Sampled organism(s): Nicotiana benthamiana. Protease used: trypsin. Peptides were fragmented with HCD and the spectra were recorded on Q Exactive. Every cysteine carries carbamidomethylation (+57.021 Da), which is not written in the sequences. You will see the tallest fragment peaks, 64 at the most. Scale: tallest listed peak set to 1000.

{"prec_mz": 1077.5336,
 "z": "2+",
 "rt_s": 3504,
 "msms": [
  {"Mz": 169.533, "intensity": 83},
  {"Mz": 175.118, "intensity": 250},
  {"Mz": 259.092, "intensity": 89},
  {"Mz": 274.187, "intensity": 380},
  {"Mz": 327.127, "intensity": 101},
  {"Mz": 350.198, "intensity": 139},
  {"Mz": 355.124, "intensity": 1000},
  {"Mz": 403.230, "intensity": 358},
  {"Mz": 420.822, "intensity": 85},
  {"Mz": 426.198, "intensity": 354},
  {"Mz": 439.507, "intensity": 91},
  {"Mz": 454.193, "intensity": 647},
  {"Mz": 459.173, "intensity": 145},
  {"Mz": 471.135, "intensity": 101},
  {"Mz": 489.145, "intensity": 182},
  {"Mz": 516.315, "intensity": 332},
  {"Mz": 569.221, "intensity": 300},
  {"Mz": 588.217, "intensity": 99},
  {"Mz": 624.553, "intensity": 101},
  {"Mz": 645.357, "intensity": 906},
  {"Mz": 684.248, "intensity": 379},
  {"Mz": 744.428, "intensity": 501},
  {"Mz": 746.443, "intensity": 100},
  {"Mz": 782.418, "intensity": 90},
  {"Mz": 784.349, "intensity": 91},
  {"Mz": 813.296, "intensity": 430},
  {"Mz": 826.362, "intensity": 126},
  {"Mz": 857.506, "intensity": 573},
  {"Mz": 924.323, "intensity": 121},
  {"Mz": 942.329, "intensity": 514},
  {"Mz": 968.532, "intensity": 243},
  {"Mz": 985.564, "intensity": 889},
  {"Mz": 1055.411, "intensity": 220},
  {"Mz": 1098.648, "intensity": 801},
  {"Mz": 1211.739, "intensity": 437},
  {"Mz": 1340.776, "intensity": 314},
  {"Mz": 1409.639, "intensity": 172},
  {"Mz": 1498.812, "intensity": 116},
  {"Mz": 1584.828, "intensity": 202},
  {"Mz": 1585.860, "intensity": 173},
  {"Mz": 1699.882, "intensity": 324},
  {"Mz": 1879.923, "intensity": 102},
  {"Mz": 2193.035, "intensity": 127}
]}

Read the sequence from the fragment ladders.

Charge 2+ and m/z 1077.5336 put the neutral mass of the precursor at 2153.053 Da.

y series, read from the C-terminus, beginning at water plus a proton (19.018):
y1 175.118: +156.100 = R
y2 274.187: +99.069 = V
y3 403.230: +129.043 = E
y4 516.315: +113.085 = L/I
y5 645.357: +129.042 = E
y6 744.428: +99.071 = V
y7 857.506: +113.078 = L/I
What is left from the last y ion to MH+: 1296.55 = unidentified residues

b series, read from the N-terminus, beginning at a proton (1.007):
b? 355.124: +354.117 = unidentified residues
b? 454.193: +99.069 = V
b? 569.221: +115.028 = D
b? 684.248: +115.027 = D
b? 813.296: +129.048 = E
b? 942.329: +129.033 = E
b? 1055.411: +113.082 = L/I

b 1055.411 plus y 857.506 differs from the neutral mass plus two protons by 242.15 = a gap (could be K + N, in either order)

Result: <354.117>VDDEEL<242.15>LVELEVR, incomplete where a mass is shown. Each L may be isoleucine.

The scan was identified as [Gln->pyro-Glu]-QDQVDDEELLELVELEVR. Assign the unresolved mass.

354.117 Da is [Gln->pyro-Glu]-QDQ, whose residues add up to 354.118.
242.15 Da is LE, whose residues add up to 242.127.
Whole peptide: calculated 2153.038 Da, measured 2153.053.

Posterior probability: 90%
Explained peaks: 175.118 (y1); 259.092 (EE internal); 274.187 (y2); 327.127 (a3); 355.124 (b3); 403.230 (y3); 426.198 (a4); 454.193 (b4); 459.173 (VDDE internal); 489.145 (DDEE internal); 516.315 (y4); 569.221 (b5); 645.357 (y5); 684.248 (b6); 744.428 (y6); 813.296 (b7); 857.506 (y7); 924.323 (b8-18); 942.329 (b8); 968.532 (y8-18); 1055.411 (b9)